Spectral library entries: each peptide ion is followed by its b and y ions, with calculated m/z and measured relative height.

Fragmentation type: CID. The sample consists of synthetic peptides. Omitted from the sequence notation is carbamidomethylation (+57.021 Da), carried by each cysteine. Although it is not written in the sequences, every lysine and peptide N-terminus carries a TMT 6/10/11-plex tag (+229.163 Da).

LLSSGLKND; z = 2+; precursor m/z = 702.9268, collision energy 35
- 1157.766 : 2 (b7)
- 1062.599 : 55 (y8)
- 949.515 : 62 (y7)
- 862.483 : 28 (y6)
- 800.508 : 19 (b6)
- 775.451 : 24 (y5)
- 718.430 : 7 (y4)
- 687.424 : 40 (b5)
- 636.408 : 100 (b8 2+)
- 630.402 : 12 (b4)
- 605.346 : 18 (y3)
- 579.387 : 56 (b7 2+)
- 543.370 : 24 (b3)
- 531.803 : 3 (y8 2+)
- 475.261 : 3 (y7 2+)
- 456.338 : 40 (b2)
- 431.745 : 2 (y6 2+)
- 343.254 : 50 (b1)
- 248.088 : 3 (y2)

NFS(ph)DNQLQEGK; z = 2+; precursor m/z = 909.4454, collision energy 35
- 1474.678 : 5 (y10)
- 1442.615 : 3 (b10)
- 1385.594 : 18 (b9)
- 1327.609 : 7 (y9)
- 1256.551 : 11 (b8)
- 1160.611 : 40 (y8)
- 1128.492 : 14 (b7)
- 1045.584 : 100 (y7)
- 1015.408 : 9 (b6)
- 931.541 : 13 (y6)
- 887.350 : 18 (b5)
- 803.482 : 27 (y5)
- 773.307 : 57 (b4)
- 737.842 : 2 (y10 2+)
- 690.398 : 22 (y4)
- 664.308 : 3 (y9 2+)
- 658.280 : 8 (b3)
- 580.809 : 1 (y8 2+)
- 562.340 : 23 (y3)
- 523.296 : 2 (y7 2+)
- 491.282 : 20 (b2)
- 466.274 : 1 (y6 2+)
- 433.297 : 58 (y2)
- 376.276 : 25 (y1)
- 344.213 : 14 (b1)

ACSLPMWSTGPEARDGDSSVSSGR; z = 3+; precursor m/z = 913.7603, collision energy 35
- 1546.723 : 6 (b12)
- 1320.628 : 4 (b10)
- 1283.081 : 10 (b23 2+)
- 1263.606 : 2 (b9)
- 1254.570 : 2 (b22 2+)
- 1220.037 : 7 (y23 2+)
- 1211.054 : 7 (b21 2+)
- 1193.551 : 2 (y12)
- 1167.538 : 1 (b20 2+)
- 1162.559 : 4 (b8)
- 1140.021 : 10 (y22 2+)
- 1118.004 : 2 (b19 2+)
- 1096.505 : 6 (y21 2+)
- 1075.527 : 7 (b7)
- 1039.964 : 32 (y20 2+)
- 1030.972 : 100 (b17 2+)
- 991.437 : 1 (y19 2+)
- 973.459 : 1 (b16 2+)
- 966.412 : 6 (y10)
- 944.948 : 38 (b15 2+)
- 889.447 : 12 (b6)
- 887.434 : 14 (b14 2+)
- 851.385 : 25 (y9)
- 832.877 : 2 (y17 2+)
- 794.364 : 2 (y8)
- 789.361 : 4 (y16 2+)
- 758.407 : 4 (b5)
- 738.837 : 4 (y15 2+)
- 710.327 : 2 (y14 2+)
- 679.337 : 60 (y7)
- 661.354 : 26 (b4)
- 597.279 : 22 (y12 2+)
- 592.305 : 1 (y6)
- 548.270 : 10 (b3)
- 505.273 : 1 (y5)
- 461.238 : 5 (b2)
- 406.204 : 2 (y4)
- 301.207 : 4 (b1)